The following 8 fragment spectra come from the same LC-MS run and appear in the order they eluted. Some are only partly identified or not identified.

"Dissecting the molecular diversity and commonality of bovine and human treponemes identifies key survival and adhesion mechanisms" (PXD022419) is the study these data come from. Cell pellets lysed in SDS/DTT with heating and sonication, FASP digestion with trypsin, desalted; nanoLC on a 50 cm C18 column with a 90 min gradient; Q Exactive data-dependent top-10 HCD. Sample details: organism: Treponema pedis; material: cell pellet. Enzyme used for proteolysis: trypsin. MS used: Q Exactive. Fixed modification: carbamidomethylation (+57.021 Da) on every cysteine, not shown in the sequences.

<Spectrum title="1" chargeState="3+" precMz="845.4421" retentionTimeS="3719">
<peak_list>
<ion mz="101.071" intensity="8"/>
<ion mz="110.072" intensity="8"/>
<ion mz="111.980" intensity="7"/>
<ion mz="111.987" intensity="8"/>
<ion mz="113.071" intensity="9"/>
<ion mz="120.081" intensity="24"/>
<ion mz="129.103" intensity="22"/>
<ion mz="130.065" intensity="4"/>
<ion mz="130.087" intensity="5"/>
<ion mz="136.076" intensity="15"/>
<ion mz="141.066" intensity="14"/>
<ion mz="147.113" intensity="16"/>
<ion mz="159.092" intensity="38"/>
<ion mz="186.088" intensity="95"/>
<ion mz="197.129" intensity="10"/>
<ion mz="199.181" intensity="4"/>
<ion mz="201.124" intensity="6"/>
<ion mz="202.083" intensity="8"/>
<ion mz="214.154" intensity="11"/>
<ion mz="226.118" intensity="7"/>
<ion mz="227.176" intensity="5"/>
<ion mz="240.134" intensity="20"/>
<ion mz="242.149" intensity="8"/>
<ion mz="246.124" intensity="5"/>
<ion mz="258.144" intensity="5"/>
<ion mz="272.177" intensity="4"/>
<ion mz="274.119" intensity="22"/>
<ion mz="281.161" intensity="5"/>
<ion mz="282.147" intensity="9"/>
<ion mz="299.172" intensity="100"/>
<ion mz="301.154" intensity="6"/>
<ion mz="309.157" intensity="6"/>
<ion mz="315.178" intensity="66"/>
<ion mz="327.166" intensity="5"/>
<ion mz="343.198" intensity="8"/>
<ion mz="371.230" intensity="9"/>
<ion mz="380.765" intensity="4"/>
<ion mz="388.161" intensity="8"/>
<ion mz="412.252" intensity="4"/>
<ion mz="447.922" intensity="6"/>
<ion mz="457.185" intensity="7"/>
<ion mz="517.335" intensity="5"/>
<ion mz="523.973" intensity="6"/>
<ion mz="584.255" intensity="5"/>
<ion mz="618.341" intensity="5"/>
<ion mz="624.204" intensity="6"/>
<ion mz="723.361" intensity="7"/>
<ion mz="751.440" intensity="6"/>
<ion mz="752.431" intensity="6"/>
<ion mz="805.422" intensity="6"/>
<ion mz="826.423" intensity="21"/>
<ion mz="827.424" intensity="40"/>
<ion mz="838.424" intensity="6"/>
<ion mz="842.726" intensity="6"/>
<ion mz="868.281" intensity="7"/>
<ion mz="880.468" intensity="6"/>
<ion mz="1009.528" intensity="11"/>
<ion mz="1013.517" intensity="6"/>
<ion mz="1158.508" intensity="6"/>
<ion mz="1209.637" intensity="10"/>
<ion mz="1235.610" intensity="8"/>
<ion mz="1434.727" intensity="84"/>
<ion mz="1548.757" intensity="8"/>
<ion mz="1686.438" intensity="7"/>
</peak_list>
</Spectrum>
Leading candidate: NAILSWNSVNPQTVEEAYKELK at M+1
Match confidence: 90%
Chemical formula: C113H177N29O37
Peak assignments: [(101.071, "imm Q"), (129.103, "y(1)-H2O"), (130.087, "y(1)-NH3"), (136.076, "imm Y"), (147.113, "y(1)"), (159.092, "imm W"), (186.088, "b(2)"), (199.181, "int. IL-CO"), (201.124, "int. LS"), (202.083, "int. NS"), (226.118, "int. PQ"), (227.176, "int. IL"), (240.134, "int. KE-H2O"), (246.124, "int. SW-CO"), (258.144, "int. KE"), (274.119, "int. SW"), (281.161, "b(3)-H2O"), (282.147, "b(3)-NH3"), (299.172, "b(3)"), (301.154, "int. NSV"), (309.157, "int. PQT-H2O"), (327.166, "int. PQT"), (371.230, "y(3)-H2O"), (388.161, "int. SWN"), (412.252, "b(4)"), (517.335, "y(4)"), (751.440, "y(6)"), (880.468, "y(7)"), (1009.528, "y(8)"), (1209.637, "y(10)"), (1434.727, "y(12)")]

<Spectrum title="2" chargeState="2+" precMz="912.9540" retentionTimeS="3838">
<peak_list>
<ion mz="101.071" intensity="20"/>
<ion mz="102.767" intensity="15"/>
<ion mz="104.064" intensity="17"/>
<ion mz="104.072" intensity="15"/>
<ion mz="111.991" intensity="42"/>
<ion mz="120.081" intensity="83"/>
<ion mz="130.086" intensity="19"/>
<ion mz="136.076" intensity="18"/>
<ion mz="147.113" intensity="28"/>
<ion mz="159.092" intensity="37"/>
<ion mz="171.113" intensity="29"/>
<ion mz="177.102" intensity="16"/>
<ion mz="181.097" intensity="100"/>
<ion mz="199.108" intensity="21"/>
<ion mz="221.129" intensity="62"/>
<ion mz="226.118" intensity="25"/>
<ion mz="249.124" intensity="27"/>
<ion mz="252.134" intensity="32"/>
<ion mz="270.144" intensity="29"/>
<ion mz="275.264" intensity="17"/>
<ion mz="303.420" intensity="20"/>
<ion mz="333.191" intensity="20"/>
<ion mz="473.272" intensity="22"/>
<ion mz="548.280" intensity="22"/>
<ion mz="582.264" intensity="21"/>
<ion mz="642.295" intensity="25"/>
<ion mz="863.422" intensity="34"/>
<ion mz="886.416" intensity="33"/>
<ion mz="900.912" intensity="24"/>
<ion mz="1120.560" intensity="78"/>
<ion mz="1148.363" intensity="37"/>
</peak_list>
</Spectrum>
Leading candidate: TFPTAWGSISLDSQWK at M+1
Match confidence: 90%
Chemical formula: C85H122N20O25
Peak assignments: [(101.071, "imm Q"), (120.081, "imm F"), (130.086, "y(1)-NH3"), (147.113, "y(1)"), (159.092, "imm W"), (171.113, "int. PT-CO"), (181.097, "int. PT-H2O"), (199.108, "int. PT"), (221.129, "a(2)"), (249.124, "b(2)"), (252.134, "int. PTA-H2O"), (270.144, "int. PTA"), (333.191, "y(2)"), (548.280, "y(4)"), (863.422, "y(7)"), (1120.560, "y(10)")]

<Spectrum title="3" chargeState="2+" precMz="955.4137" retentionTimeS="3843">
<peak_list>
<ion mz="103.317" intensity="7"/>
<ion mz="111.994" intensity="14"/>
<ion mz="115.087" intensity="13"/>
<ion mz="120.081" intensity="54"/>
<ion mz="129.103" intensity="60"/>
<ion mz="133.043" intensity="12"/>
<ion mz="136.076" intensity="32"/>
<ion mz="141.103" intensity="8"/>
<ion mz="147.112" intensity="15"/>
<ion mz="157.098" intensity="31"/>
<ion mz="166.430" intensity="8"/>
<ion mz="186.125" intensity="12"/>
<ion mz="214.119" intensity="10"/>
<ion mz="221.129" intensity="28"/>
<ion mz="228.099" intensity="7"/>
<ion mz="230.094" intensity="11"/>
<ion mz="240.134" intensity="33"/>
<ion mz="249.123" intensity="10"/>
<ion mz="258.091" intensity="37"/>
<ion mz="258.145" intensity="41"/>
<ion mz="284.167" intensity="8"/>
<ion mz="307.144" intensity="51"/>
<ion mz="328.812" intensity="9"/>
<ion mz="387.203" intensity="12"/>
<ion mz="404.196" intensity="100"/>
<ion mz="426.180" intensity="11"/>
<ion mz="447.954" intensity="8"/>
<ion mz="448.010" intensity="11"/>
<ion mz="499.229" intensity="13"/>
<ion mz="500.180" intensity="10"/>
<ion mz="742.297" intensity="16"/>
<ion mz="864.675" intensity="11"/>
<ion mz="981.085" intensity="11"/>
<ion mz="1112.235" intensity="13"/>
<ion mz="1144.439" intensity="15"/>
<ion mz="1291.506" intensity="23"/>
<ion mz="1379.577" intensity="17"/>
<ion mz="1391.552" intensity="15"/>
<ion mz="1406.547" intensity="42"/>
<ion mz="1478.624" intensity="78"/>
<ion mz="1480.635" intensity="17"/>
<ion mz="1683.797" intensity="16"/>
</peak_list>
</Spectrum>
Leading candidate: GVTFVDFWSEGCVPCK + a sodium ion in place of a proton (+21.982 Da) (site open)
Match confidence: 90%
Peak assignments: [(120.081, "imm F"), (129.103, "a(2)"), (133.043, "imm C(cam)"), (147.112, "y(1)"), (157.098, "b(2)"), (221.129, "int. TF-CO"), (230.094, "int. PC-CO"), (240.134, "b(3)-H2O"), (249.123, "int. TF"), (258.091, "int. PC"), (258.145, "b(3)"), (307.144, "y(2)"), (387.203, "b(4)-H2O"), (404.196, "y(3)"), (1144.439, "y(9)"), (1291.506, "y(10)"), (1406.547, "y(11)")]

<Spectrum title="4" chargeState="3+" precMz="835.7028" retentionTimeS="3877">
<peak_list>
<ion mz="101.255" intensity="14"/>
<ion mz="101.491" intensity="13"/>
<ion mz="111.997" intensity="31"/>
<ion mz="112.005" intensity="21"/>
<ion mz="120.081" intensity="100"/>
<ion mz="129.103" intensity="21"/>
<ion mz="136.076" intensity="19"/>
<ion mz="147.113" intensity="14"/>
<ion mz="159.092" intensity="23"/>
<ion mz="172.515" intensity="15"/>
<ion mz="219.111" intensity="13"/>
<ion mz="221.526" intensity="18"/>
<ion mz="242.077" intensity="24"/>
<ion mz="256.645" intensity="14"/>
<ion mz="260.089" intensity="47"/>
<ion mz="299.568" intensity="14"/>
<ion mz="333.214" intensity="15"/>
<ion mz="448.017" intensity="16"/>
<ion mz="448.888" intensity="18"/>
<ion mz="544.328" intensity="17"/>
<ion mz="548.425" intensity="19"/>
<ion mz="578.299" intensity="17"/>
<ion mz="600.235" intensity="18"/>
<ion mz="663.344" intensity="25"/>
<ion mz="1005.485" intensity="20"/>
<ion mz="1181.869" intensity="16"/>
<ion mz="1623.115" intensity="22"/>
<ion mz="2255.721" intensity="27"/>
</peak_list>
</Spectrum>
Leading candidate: DGSILM(ox)ENNAMFCGDGISGWSVK at M+1
Match confidence: 30%
Close rivals: DGSILMENNAM(ox)FCGDGISGWSVK at M+1 30%; anything else 40%
Too few site-determining ions to place the modification firmly.
Peak assignments (first sequence): [(120.081, "imm F"), (129.103, "y(1)-H2O"), (147.113, "y(1)"), (159.092, "imm W"), (242.077, "b(3)-H2O"), (260.089, "b(3)"), (333.214, "y(3)"), (663.344, "y(6)")]

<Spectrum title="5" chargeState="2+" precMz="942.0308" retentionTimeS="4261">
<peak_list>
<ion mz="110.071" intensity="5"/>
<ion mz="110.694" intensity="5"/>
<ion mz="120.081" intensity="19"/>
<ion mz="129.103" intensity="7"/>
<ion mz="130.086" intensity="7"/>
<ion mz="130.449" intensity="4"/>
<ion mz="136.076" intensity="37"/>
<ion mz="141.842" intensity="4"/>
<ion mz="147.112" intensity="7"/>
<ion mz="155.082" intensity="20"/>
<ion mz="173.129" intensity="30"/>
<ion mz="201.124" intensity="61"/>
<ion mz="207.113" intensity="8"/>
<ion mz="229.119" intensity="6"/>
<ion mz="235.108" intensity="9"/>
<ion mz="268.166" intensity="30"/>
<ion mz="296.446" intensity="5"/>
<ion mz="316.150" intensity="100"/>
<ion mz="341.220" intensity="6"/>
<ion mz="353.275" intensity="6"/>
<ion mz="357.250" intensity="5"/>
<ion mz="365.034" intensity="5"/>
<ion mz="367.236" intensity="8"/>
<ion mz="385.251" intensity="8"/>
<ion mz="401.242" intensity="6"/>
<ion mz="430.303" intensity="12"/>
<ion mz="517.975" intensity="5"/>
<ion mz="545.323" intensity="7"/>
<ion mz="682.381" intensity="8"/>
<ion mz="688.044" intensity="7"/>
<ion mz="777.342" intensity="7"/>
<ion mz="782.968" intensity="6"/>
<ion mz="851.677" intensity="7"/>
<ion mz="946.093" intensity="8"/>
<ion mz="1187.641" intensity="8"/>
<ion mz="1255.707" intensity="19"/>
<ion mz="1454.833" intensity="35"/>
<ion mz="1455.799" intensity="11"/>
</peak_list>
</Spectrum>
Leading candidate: SLDIPGLVQTSLNN(deam)GILK
Match confidence: 85%
Close rivals: anything else 15%
Chemical formula: C83H143N21O28
Peak assignments: [(129.103, "y(1)-H2O"), (130.086, "y(1)-NH3"), (147.112, "y(1)"), (155.082, "int. PG"), (173.129, "a(2)"), (201.124, "b(2)"), (229.119, "int. LD"), (268.166, "int. IPG"), (316.150, "b(3)"), (341.220, "int. LVQ"), (367.236, "int. PGLV"), (430.303, "y(4)"), (545.323, "y(5)"), (1187.641, "y(11)"), (1454.833, "y(14)")]

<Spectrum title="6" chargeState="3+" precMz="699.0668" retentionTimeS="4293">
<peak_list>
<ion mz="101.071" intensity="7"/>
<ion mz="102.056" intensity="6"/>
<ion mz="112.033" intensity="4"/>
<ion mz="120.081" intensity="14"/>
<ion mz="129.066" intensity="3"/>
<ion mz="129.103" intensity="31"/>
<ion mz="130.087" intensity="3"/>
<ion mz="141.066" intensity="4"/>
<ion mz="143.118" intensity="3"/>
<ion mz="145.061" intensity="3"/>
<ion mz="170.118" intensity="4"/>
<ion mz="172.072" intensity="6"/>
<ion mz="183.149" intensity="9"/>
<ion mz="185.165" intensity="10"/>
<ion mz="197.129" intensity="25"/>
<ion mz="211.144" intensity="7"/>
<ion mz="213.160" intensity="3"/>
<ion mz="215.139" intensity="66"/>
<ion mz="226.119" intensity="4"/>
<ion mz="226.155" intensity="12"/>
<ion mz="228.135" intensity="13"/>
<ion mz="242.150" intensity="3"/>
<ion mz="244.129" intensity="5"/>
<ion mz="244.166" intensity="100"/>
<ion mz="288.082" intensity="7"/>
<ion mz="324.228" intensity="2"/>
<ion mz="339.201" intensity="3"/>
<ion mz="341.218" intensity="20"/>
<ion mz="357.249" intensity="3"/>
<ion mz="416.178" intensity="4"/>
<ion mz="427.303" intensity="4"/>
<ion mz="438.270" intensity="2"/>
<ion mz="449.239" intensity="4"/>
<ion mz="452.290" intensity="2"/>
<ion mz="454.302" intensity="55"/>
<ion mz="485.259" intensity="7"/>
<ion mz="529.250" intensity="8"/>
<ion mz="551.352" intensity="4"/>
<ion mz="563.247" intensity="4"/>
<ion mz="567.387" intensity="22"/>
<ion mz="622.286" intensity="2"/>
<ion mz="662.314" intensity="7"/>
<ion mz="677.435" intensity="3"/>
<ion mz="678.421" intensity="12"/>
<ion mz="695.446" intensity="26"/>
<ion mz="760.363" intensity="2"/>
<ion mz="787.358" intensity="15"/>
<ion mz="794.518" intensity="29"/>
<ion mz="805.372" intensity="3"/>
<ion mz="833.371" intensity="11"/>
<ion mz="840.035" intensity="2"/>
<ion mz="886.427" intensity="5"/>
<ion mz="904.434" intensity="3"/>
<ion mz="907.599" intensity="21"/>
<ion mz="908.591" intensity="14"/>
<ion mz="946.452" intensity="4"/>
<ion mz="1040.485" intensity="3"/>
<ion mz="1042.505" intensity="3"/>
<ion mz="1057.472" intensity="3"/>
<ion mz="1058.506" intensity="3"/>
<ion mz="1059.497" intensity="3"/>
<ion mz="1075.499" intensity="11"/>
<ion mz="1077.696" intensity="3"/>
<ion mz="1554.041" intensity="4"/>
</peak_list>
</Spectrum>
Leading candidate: ELN(deam)GDKFVNGILVQLPLPK
Match confidence: 90%
Chemical formula: C97H159N23O28
Peak assignments: [(101.071, "imm Q"), (102.056, "a(1)"), (120.081, "imm F"), (129.103, "y(1)-H2O"), (130.087, "y(1)-NH3"), (172.072, "int. NG"), (183.149, "int. LP-CO"), (185.165, "int. LV-CO"), (211.144, "int. LP"), (213.160, "int. LV"), (215.139, "a(2)"), (226.155, "y(2)-H2O"), (228.135, "int. VQ"), (242.150, "int. QL"), (244.129, "int. DK"), (244.166, "y(2)"), (288.082, "int. N(deam)GD"), (324.228, "int. LPL"), (339.201, "int. QLP"), (341.218, "int. LVQ"), (357.249, "y(3)"), (416.178, "int. N(deam)GDK"), (438.270, "int. VQLP"), (452.290, "int. QLPL"), (454.302, "y(4)"), (529.250, "b(10)-H2O 2+"), (567.387, "y(5)"), (678.421, "y(6)-NH3"), (695.446, "y(6)"), (787.358, "b(7)-H2O"), (794.518, "y(7)"), (805.372, "b(7)"), (886.427, "b(8)-H2O"), (904.434, "b(8)"), (907.599, "y(8)"), (1075.499, "b(10)"), (1077.696, "y(10)")]

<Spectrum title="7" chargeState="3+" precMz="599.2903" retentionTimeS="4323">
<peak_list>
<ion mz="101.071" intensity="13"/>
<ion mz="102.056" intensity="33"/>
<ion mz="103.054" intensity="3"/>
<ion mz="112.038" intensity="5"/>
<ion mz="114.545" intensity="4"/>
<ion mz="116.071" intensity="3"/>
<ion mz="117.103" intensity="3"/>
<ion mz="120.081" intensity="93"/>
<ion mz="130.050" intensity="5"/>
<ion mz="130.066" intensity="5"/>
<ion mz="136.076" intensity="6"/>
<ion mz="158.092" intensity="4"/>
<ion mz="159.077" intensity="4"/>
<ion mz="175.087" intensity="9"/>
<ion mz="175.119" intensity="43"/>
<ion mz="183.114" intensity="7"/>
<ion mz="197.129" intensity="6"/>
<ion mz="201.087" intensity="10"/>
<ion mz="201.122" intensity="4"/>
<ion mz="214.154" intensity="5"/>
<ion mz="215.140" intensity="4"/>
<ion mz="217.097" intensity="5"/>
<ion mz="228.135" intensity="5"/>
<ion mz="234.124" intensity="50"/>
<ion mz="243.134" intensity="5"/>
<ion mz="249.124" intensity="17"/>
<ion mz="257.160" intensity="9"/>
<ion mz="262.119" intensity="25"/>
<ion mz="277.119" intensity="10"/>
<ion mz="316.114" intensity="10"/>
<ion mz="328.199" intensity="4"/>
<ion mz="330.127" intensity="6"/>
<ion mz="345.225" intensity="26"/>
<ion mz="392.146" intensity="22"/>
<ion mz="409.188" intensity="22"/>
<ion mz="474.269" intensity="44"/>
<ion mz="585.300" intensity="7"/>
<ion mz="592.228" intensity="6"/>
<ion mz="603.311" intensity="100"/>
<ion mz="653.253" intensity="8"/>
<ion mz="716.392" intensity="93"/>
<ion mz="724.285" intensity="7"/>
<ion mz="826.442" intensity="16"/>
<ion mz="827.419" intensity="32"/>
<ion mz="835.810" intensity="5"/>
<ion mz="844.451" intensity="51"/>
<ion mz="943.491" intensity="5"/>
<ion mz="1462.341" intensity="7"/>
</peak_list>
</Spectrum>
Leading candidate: NFFEN(deam)AEVQLEEAVR
Match confidence: 90%
Chemical formula: C79H118N20O28
Peak assignments: [(101.071, "imm Q"), (102.056, "imm E"), (120.081, "imm F"), (158.092, "y(1)-NH3"), (175.119, "y(1)"), (201.087, "int. AE"), (215.140, "int. LE-CO"), (228.135, "int. VQ"), (234.124, "a(2)"), (243.134, "int. LE"), (249.124, "int. FE-CO"), (257.160, "y(2)-NH3"), (262.119, "b(2)"), (277.119, "int. FE"), (316.114, "int. EN(deam)A"), (328.199, "y(3)-NH3"), (330.127, "int. EEA"), (345.225, "y(3)"), (392.146, "int. FEN(deam)"), (409.188, "b(3)"), (474.269, "y(4)"), (585.300, "y(5)-H2O"), (603.311, "y(5)"), (653.253, "b(5)"), (716.392, "y(6)"), (724.285, "b(6)"), (826.442, "y(7)-H2O"), (827.419, "y(7)-NH3"), (844.451, "y(7)")]

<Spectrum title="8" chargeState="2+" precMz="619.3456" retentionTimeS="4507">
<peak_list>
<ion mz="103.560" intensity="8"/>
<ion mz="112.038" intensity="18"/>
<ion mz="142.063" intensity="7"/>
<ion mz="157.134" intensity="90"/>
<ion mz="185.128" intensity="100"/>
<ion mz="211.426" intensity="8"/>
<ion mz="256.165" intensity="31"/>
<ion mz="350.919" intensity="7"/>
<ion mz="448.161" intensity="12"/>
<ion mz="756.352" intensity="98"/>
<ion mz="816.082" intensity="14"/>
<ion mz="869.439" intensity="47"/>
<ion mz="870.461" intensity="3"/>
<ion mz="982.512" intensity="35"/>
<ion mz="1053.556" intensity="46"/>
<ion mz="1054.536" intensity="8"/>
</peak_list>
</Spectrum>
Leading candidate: ALALLPYVINE with a sodium ion in place of a proton (+21.982 Da) (unlocalised)
Match confidence: 40%
Close rivals: anything else 60%
Peak assignments: [(157.134, "a(2)"), (185.128, "b(2)"), (256.165, "b(3)"), (756.352, "y(6)"), (869.439, "y(7)"), (982.512, "y(8)"), (1053.556, "y(9)")]